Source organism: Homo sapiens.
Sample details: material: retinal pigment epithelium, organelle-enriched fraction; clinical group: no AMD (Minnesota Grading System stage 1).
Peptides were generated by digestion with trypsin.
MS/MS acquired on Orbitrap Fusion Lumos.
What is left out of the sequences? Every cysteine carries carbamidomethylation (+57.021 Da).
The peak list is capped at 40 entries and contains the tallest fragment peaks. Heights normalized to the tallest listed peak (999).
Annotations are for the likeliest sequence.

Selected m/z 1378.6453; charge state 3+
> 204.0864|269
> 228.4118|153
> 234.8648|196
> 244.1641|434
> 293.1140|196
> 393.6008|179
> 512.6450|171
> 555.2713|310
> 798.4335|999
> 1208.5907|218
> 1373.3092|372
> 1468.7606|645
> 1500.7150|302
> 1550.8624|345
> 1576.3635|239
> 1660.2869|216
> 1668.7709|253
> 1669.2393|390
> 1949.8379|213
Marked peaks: y2 (244.1641) | y7 (798.4335) | y15 (1468.7606) | b2 (293.1140) | b30++ (1668.7709)
Match: YEVSKSENENQEQIEESKEQQEPSSGGSVVPTVQEPK
ID confidence: tentative